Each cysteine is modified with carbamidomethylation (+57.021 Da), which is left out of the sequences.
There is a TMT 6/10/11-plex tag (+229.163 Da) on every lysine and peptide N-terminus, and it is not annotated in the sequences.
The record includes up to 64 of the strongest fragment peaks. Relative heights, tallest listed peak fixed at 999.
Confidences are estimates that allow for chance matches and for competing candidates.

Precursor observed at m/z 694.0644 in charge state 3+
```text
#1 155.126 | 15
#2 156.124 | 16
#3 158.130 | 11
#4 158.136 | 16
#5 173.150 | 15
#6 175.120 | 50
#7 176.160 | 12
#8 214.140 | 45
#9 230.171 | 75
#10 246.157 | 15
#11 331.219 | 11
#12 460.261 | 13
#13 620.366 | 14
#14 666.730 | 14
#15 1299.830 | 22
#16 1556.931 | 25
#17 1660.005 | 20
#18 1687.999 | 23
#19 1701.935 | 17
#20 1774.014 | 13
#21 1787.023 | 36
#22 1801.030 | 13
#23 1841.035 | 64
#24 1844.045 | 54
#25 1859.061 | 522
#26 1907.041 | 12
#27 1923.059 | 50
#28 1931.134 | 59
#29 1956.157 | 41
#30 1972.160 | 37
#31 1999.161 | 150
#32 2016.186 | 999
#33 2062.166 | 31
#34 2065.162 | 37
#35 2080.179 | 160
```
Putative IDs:
1. TEGAEKKQQM[Oxidation]AR | fairly high
Elemental formula: C79[13C]12H157N22[15N]3O27S
Monoisotopic mass: 2079.1715 Da
Explained intensity: 15%
Cleavages seen: 5 of 11
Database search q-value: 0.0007
From protein: 14-3-3 protein zeta/delta (YWHAZ, P63104)
Taxon: Homo sapiens
Measured neutral mass: 2079.171 Da
Peak labels:
- 2080.179: p+
- 230.171: whole tag
- 175.120: y_1+
- 1556.931: y_10-CH4SO+
- 1687.999: b_9+
- 1299.830: y_7-CH4SO+
- 1660.005: a_9+
- 246.157: y_2+
- 460.261: b_2+
- 331.219: b_1+

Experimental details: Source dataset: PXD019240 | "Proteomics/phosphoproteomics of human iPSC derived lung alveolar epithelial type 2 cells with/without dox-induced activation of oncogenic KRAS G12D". The sample under study is from Homo sapiens. Experimental condition: strain: iPSC line with NKX2-1 GFP and SFTPC tdTomato reporters; material: iPSC-derived alveolar epithelial type 2 cells; genotype: doxycycline-inducible KRAS G12D in AAVS1; extract: whole proteome; tmt mix: doxycycline vs vehicle. Protease: trypsin. Run on Q Exactive HF-X. Peaks come from MaxQuant's processed lists, in which most multiply charged fragments are given as 1+.